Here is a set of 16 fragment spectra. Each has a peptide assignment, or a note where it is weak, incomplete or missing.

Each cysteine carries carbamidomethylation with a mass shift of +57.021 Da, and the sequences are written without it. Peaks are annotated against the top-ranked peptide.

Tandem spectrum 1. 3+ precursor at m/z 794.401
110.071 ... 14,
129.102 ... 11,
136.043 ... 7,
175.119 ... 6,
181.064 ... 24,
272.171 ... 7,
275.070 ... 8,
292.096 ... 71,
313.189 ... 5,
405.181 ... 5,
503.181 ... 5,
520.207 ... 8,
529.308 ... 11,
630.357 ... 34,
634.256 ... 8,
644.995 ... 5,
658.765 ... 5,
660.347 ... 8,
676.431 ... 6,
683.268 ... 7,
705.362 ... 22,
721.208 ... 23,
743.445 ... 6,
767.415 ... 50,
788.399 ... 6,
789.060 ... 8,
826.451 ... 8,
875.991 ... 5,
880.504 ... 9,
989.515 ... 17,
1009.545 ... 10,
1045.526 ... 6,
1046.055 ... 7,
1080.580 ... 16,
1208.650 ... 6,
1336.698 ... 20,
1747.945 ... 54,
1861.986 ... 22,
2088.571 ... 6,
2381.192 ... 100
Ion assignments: 175.119 (y1 +R) | 272.171 (y2 +P) | 529.308 (y5 +GSL) | 630.357 (y6 +T) | 767.415 (y7 +H) | 880.504 (y8 +L) | 1009.545 (y9 +E) | 1080.580 (y10 +A) | 1336.698 (y12 +QQ) | 1747.945 (y16) | 1861.986 (y17 +N) | 292.096 (b2 +M(diox)Q) | 405.181 (b3 +L) | 520.207 (b4 +D) | 634.256 (b5 +N) | 275.070 (b2-NH3) | 503.181 (b4-NH3) | 136.043 (a1) | 788.399 (p-H2O^3+) | 2381.192 (p) | 313.189 (int. PSK) | 110.071 (imm. H)
Top hit: M(diox)QLDNPSKVQQAELHTGSLPR
Confidence: 85%

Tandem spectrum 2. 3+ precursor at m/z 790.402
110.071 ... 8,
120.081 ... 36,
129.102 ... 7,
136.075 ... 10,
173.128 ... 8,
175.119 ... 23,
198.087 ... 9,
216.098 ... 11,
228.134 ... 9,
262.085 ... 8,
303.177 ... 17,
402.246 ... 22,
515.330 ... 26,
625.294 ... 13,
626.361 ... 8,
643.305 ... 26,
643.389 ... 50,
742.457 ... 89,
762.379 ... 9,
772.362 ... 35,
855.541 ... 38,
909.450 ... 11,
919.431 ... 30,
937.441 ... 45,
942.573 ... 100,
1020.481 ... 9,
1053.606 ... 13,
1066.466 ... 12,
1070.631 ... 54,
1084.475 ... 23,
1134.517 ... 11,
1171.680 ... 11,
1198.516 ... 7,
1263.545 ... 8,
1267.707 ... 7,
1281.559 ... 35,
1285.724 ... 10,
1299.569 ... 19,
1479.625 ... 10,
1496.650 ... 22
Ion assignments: 175.119 (y1 +R) | 303.177 (y2 +Q) | 402.246 (y3 +V) | 515.330 (y4 +L) | 643.389 (y5 +Q) | 742.457 (y6 +V) | 855.541 (y7 +I) | 942.573 (y8 +S) | 1070.631 (y9 +Q) | 1171.680 (y10 +T) | 1285.724 (y11 +N) | 643.305 (b5) | 937.441 (b7 +FF) | 1084.475 (b8 +M(ox)) | 1198.516 (b9 +N) | 1299.569 (b10 +T) | 626.361 (y5-NH3) | 1053.606 (y9-NH3) | 1267.707 (y11-H2O) | 625.294 (b5-H2O) | 772.362 (b6-H2O) | 919.431 (b7-H2O) | 1020.481 (b8-CH4SO) | 1066.466 (b8-H2O) | 1134.517 (b9-CH4SO) | 1281.559 (b10-H2O) | 1496.650 (b12-H2O) | 909.450 (a7) | 198.087 (int. NT-H2O) | 216.098 (int. NT) | 228.134 (int. VQ) | 262.085 (int. M(ox)N) | 120.081 (imm. F)
Top hit: (ac)-SEREVFFM(ox)NTQSIVQLVQR
Confidence: 75%

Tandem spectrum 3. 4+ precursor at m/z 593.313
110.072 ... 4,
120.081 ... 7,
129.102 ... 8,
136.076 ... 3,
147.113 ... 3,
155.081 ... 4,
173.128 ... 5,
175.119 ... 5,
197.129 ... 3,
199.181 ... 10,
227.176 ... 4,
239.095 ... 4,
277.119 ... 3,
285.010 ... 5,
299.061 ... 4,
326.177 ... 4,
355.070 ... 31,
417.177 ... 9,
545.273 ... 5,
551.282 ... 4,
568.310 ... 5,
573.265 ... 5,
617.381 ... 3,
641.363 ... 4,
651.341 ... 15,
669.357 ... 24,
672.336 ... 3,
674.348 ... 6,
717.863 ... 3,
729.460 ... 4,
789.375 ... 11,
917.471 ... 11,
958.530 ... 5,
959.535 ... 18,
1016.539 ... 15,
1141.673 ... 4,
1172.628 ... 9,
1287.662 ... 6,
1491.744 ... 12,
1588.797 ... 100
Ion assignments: 175.119 (y1 +R) | 674.348 (y6) | 789.375 (y7 +D) | 917.471 (y8 +K) | 1016.539 (y9 +V) | 1172.628 (y11 +GV) | 1287.662 (y12 +D) | 717.863 (y13^2+ +F) | 1491.744 (y14 +G) | 1588.797 (y15 +P) | 568.310 (b5) | 669.357 (b6 +T) | 551.282 (b5-NH3) | 651.341 (b6-H2O) | 326.177 (b6-H2O^2+) | 641.363 (a6) | 155.081 (int. PG) | 417.177 (int. PGFD) | 573.265 (int. PGFDGV) | 120.081 (imm. F)
Top hit: (+26)-KAEVNTIPGFDGVVKDAEEAVR
Confidence: 70%

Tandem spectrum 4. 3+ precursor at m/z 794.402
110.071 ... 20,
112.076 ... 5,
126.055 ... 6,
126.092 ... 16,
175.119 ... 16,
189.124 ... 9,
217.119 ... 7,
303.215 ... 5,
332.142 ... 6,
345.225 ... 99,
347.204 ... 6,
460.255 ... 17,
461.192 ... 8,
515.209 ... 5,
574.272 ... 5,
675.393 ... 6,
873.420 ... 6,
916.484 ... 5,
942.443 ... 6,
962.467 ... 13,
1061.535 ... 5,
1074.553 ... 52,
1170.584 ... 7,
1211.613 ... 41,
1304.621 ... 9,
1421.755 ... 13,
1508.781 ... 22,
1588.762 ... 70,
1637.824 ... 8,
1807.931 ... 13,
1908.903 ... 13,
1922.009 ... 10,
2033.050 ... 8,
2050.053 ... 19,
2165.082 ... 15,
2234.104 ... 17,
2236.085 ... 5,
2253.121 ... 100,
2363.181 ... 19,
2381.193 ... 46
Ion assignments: 175.119 (y1 +R) | 347.204 (y3 +AT) | 1061.535 (y9) | 1074.553 (y18^2+) | 873.420 (y7-H2O)
Top hit: TMW(ox)LLRSSVNDIGDDWKATR isolated at M+1
Confidence: 35%
Next best: TM(ox)WLLRSSVNDIGDDWKATR isolated at M+1 [5%]
The site of the modification is ambiguous.

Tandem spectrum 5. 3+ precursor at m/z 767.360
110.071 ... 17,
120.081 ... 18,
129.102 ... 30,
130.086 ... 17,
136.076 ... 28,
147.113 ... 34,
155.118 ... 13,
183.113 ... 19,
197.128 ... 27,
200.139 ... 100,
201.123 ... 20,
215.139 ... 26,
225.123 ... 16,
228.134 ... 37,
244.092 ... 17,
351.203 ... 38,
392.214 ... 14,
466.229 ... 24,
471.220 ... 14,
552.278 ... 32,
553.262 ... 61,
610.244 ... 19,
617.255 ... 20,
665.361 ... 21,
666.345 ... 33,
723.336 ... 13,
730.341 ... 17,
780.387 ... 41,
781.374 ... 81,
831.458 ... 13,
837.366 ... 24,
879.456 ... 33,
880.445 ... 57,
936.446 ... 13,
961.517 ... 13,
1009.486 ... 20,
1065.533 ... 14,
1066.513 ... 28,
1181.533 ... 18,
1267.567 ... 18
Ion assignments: 147.113 (y1 +K) | 351.203 (y3 +GF) | 466.229 (y4 +N(deam)) | 553.262 (y5 +S) | 666.345 (y6 +I) | 781.374 (y7 +D) | 880.445 (y8 +V) | 1009.486 (y9 +E) | 1066.513 (y10 +G) | 228.134 (b2 +NL) | 129.102 (y1-H2O) | 130.086 (y1-NH3) | 200.139 (a2) | 183.113 (int. IS-H2O) | 197.128 (int. LT-H2O) | 201.123 (int. IS) | 215.139 (int. LT) | 120.081 (imm. F) | 136.076 (imm. Y)
Top hit: NLNGAYLTEGSNGEVDISN(deam)GFK
Confidence: 65%
Next best: NLN(deam)GAYLTEGSNGEVDISNGFK [35%]
The site of the modification is ambiguous.

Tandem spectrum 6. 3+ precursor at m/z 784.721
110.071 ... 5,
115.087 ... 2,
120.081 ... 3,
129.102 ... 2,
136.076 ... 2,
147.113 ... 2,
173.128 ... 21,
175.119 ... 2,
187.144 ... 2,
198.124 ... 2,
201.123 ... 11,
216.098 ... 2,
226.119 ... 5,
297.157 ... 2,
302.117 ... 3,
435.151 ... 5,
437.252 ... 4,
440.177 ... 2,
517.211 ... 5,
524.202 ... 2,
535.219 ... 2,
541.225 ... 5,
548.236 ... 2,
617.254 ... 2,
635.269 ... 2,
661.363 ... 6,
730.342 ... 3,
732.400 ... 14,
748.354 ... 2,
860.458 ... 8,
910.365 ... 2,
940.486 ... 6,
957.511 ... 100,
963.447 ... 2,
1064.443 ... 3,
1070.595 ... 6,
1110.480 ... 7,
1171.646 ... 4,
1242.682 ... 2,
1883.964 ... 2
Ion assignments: 175.119 (y1 +R) | 661.363 (y6) | 732.400 (y7 +A) | 860.458 (y8 +Q) | 957.511 (y9 +P) | 1070.595 (y10 +L) | 1171.646 (y11 +T) | 1242.682 (y12 +A) | 201.123 (b2 +TV) | 635.269 (b5 +SEW(diox)) | 748.354 (b6 +I) | 963.447 (b8 +SQ) | 1110.480 (b9 +M(ox)) | 940.486 (y9-NH3) | 617.254 (b5-H2O) | 730.342 (b6-H2O) | 173.128 (a2) | 198.124 (int. PQ-CO) | 216.098 (int. SQ) | 226.119 (int. PQ) | 297.157 (int. PQA) | 435.151 (int. SEW(diox)) | 548.236 (int. SEW(diox)I)
Top hit: TVSEW(diox)ISQM(ox)ATLPQASNLATR
Confidence: 85%

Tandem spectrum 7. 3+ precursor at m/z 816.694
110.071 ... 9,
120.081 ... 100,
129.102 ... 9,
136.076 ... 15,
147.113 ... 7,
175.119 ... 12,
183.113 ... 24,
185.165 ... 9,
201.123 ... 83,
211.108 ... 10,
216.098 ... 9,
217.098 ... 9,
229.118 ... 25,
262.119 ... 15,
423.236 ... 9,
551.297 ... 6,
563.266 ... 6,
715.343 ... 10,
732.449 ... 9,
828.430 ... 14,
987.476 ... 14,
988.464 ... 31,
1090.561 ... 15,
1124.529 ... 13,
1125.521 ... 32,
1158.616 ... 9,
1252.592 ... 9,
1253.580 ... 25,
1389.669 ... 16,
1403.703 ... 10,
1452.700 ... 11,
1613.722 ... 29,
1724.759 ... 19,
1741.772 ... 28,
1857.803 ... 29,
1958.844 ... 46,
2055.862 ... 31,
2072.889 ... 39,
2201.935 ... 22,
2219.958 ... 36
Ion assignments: 175.119 (y1 +R) | 423.236 (y3 +FT) | 715.343 (y5 +YQ(deam)) | 828.430 (y6 +L) | 988.464 (y7 +C) | 1125.521 (y8 +H) | 563.266 (y8^2+) | 1253.580 (y9 +Q) | 1613.722 (y12 +CSI) | 1857.803 (y14 +DE) | 1958.844 (y15 +T) | 2072.889 (y16 +N) | 2219.958 (y17 +F) | 229.118 (b2 +EV) | 1724.759 (y13-H2O) | 2055.862 (y16-NH3) | 2201.935 (y17-H2O) | 211.108 (b2-H2O) | 201.123 (a2) | 216.098 (int. NT) | 262.119 (int. FN) | 110.071 (imm. H) | 120.081 (imm. F) | 136.076 (imm. Y)
Top hit: EVFNTDECSIQHCLYQ(deam)FTR
Confidence: 55%

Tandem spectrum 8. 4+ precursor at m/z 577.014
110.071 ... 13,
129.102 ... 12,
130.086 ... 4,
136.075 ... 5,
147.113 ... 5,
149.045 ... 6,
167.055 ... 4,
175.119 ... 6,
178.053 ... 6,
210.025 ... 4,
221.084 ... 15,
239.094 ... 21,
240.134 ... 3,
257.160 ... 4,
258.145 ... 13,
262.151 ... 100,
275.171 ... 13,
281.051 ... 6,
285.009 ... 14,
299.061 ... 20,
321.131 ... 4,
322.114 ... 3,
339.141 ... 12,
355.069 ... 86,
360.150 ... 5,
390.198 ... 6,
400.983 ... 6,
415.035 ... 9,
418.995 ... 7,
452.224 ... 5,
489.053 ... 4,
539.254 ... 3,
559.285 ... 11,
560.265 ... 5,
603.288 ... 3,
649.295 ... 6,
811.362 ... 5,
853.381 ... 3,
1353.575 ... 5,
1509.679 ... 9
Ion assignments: 147.113 (y1 +K) | 275.171 (y2 +Q) | 390.198 (y3 +N(deam)) | 649.295 (y5 +CV) | 1509.679 (y12) | 339.141 (b3 +SNH) | 452.224 (b4 +I) | 539.254 (b5 +S) | 853.381 (b8 +QEG) | 129.102 (y1-H2O) | 130.086 (y1-NH3) | 257.160 (y2-H2O) | 258.145 (y2-NH3) | 321.131 (b3-H2O) | 322.114 (b3-NH3) | 110.071 (imm. H) | 136.075 (imm. Y)
Top hit: SNHISQEGVM(ox)HKEYCVN(deam)QK
Confidence: 95%

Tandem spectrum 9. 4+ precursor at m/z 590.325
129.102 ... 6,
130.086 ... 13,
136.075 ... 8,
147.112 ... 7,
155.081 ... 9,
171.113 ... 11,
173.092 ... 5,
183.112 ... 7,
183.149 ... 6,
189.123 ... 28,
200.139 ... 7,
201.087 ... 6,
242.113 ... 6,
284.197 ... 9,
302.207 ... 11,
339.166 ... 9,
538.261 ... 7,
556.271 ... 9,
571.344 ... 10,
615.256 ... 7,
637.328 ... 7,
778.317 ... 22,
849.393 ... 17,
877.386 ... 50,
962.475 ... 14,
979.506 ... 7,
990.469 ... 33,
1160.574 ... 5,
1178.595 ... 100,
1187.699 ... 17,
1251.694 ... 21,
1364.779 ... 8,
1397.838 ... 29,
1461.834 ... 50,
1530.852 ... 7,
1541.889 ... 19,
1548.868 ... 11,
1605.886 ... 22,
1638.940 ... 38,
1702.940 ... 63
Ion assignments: 1251.694 (y10) | 1364.779 (y11 +I) | 1461.834 (y12 +P) | 1548.868 (y13 +S) | 1605.886 (y14 +G) | 1702.940 (y15 +P) | 556.271 (b5) | 1187.699 (y10-CH4SO) | 1397.838 (y12-CH4SO) | 1530.852 (y13-H2O) | 1541.889 (y14-CH4SO) | 1638.940 (y15-CH4SO) | 339.166 (b3-NH3) | 538.261 (b5-H2O) | 637.328 (b6-H2O) | 200.139 (a2) | 242.113 (int. PGS)
Top hit: QVQAEVPGSPIFVM(ox)RLAKQSR isolated at M+1
Confidence: 90%

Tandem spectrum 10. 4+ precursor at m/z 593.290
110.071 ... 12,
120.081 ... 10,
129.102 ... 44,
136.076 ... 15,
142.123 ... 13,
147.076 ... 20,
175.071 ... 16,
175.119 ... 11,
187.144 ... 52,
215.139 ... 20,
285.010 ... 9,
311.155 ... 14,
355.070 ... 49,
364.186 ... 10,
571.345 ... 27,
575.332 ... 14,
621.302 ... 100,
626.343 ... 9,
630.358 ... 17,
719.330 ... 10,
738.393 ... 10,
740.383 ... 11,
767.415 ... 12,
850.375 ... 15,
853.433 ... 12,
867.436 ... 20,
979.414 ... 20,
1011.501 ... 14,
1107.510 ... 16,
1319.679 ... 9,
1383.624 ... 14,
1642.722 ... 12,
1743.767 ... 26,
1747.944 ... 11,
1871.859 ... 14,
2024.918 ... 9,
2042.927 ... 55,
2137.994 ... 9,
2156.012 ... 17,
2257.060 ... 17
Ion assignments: 175.119 (y1 +R) | 621.302 (y5) | 311.155 (y5^2+) | 850.375 (y7 +ND) | 979.414 (y8 +E) | 1107.510 (y9 +K) | 1383.624 (y11 +FE) | 1642.722 (y13 +CV) | 1743.767 (y14 +T) | 1871.859 (y15 +K) | 2042.927 (y17 +GN) | 2156.012 (y18 +I) | 2257.060 (y19 +T) | 215.139 (b2 +IT) | 2024.918 (y17-H2O) | 2137.994 (y18-H2O) | 187.144 (a2) | 120.081 (imm. F)
Top hit: ITIGNKTCVFEKENDPSVM(diox)R
Confidence: 85%

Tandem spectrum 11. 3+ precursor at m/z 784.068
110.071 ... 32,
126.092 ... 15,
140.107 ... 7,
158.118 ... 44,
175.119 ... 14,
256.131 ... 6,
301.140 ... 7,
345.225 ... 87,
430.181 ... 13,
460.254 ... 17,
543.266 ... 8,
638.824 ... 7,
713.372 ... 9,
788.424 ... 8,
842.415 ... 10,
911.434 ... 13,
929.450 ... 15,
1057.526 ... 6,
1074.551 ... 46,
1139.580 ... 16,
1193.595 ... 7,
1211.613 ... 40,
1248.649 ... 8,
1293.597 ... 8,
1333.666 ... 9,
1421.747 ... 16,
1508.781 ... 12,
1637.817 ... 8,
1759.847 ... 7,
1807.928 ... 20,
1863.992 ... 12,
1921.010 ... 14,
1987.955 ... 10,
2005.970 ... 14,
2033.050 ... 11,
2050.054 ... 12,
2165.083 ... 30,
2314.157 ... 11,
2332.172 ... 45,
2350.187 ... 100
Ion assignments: none made
Top hit: unassigned

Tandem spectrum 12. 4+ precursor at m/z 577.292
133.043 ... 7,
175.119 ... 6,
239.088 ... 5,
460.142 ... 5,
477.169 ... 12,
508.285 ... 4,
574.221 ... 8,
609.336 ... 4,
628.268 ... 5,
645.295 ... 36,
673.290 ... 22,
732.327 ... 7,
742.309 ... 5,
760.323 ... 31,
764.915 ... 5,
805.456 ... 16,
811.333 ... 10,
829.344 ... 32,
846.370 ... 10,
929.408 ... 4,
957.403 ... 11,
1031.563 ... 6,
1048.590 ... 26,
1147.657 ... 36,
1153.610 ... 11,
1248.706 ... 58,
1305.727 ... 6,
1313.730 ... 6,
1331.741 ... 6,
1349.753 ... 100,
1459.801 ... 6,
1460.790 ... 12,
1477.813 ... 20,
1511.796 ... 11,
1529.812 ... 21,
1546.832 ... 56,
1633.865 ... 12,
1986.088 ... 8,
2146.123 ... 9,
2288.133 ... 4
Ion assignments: 175.119 (y1 +R) | 1546.832 (y13) | 1633.865 (y14 +S) | 1986.088 (y17 +RPV) | 2146.123 (y18 +C) | 477.169 (b3 +CCR) | 239.088 (b3^2+) | 574.221 (b4 +P) | 673.290 (b5 +V) | 760.323 (b6 +S) | 1529.812 (y13-NH3) | 764.915 (y13-H2O^2+) | 460.142 (b3-NH3) | 742.309 (b6-H2O) | 133.043 (a1) | 645.295 (a5) | 732.327 (a6)
Top hit: CCRPVSCQTVSRPVTFVPR
Confidence: 75%

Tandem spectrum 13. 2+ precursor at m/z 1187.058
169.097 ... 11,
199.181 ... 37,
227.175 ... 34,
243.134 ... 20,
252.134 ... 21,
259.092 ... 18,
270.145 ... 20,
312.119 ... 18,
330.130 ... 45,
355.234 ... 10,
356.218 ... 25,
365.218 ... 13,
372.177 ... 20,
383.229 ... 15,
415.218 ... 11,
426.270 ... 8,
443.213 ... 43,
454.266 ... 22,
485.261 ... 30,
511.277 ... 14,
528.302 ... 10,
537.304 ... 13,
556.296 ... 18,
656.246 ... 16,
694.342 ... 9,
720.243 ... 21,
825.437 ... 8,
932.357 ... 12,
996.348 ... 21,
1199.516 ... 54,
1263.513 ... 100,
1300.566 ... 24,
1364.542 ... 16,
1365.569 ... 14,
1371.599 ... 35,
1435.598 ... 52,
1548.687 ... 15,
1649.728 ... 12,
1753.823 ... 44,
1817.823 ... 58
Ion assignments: 720.243 (y5) | 996.348 (y7 +FE) | 1263.513 (y10 +PAV) | 1435.598 (y12 +AT) | 1548.687 (y13 +I) | 1649.728 (y14 +T) | 1817.823 (y16 +PA) | 227.175 (b2 +II) | 356.218 (b3 +E) | 485.261 (b4 +E) | 556.296 (b5 +A) | 825.437 (b8 +PAT) | 656.246 (y5-CH4SO) | 932.357 (y7-CH4SO) | 1199.516 (y10-CH4SO) | 1300.566 (y11-CH4SO) | 1371.599 (y12-CH4SO) | 1753.823 (y16-CH4SO) | 199.181 (a2) | 528.302 (a5) | 169.097 (int. AP) | 243.134 (int. IE) | 252.134 (int. PAT-H2O) | 259.092 (int. EE) | 270.145 (int. PAT) | 312.119 (int. EEA-H2O) | 330.130 (int. EEA) | 372.177 (int. IEE) | 383.229 (int. PATI) | 443.213 (int. IEEA) | 454.266 (int. PATIA)
Top hit: IIEEAPATIATPAVFEHM(ox)EQC
Confidence: 98%

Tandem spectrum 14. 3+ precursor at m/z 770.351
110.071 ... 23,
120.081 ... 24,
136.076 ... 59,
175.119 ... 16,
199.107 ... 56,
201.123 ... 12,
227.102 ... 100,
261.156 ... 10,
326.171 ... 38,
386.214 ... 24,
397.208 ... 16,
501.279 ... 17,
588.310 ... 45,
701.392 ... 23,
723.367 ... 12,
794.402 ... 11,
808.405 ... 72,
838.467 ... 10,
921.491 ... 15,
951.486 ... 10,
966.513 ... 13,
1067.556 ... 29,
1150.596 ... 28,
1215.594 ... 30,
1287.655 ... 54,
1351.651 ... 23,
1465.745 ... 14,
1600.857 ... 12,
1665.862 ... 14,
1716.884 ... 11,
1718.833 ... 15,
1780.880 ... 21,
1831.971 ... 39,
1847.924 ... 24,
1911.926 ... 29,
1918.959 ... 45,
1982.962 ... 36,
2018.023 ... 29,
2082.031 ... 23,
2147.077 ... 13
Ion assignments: 175.119 (y1 +R) | 386.214 (y3 +PN) | 808.405 (y7) | 921.491 (y8 +L) | 1215.594 (y10 +FM(ox)) | 1718.833 (y14) | 110.071 (imm. H) | 120.081 (imm. F)
Top hit: DN(deam)TCVVEFQFM(ox)LPTSHPNR
Confidence: 70%
Next best: DNTCVVEFQFM(ox)LPTSHPNR isolated at M+1 [15%]
Either deamidation, or the instrument picked a heavier isotope.

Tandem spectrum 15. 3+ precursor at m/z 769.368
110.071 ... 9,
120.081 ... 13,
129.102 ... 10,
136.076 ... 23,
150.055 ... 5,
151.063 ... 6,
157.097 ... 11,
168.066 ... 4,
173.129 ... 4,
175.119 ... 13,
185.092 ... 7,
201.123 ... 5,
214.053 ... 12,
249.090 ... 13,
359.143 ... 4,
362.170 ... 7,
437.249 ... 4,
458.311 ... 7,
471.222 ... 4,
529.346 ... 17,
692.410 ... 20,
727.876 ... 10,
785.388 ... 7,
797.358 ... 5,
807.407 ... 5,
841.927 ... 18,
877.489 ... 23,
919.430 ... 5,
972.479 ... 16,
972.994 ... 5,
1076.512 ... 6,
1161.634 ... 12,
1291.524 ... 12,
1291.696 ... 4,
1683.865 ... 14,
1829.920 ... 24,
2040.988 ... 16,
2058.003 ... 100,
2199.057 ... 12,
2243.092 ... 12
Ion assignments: 175.119 (y1 +R) | 458.311 (y4 +LAV) | 529.346 (y5 +A) | 692.410 (y6 +Y) | 877.489 (y8 +GQ) | 727.876 (y12^2+) | 785.388 (y13^2+ +D) | 841.927 (y14^2+ +L) | 1829.920 (y15 +F) | 972.479 (y16^2+ +N) | 2058.003 (y17 +N) | 249.090 (b2 +TM(ox)) | 2040.988 (y17-NH3) | 185.092 (b2-CH4SO) | 120.081 (imm. F) | 136.076 (imm. Y)
Top hit: TM(ox)NNFLDREQ(deam)YGQYALAVR
Confidence: 95%

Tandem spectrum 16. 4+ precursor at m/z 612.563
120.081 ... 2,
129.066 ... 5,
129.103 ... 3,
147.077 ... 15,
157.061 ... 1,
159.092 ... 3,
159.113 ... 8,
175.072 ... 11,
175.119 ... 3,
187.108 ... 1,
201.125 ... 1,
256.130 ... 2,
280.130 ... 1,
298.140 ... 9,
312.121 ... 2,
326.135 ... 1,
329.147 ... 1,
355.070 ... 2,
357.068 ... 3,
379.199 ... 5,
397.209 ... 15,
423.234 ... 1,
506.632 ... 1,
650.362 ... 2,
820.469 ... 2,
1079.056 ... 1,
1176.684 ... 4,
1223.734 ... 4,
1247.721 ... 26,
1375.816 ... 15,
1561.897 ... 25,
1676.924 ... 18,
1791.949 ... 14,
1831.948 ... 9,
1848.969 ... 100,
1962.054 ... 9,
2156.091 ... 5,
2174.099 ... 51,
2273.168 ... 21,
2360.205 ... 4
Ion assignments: 175.119 (y1 +R) | 423.234 (y3 +FT) | 650.362 (y5 +NI) | 820.469 (y7 +GI) | 1176.684 (y10 +TRV) | 1247.721 (y11 +A) | 1375.816 (y12 +K) | 1561.897 (y13 +W) | 1676.924 (y14 +D) | 1791.949 (y15 +D) | 1848.969 (y16 +G) | 1962.054 (y17 +I) | 2174.099 (y19 +N(-nh3)D) | 2273.168 (y20 +V) | 2360.205 (y21 +S) | 175.072 (b2 +SS) | 1831.948 (y16-NH3) | 2156.091 (y19-H2O) | 157.061 (b2-H2O) | 256.130 (b3-H2O) | 147.077 (a2) | 159.113 (int. SV-CO) | 187.108 (int. SV) | 312.121 (int. VN(-nh3)D) | 326.135 (int. N(-nh3)DI) | 120.081 (imm. F) | 159.092 (imm. W)
Top hit: SSVN(-nh3)DIGDDWKATRVGINIFTR
Confidence: 70%

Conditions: This sample is of Homo sapiens origin. Enzyme: trypsin. For these measurements the instrument was Orbitrap Exploris 480. The peak lists were processed by MaxQuant, which moves fragments of known charge to their 1+ m/z.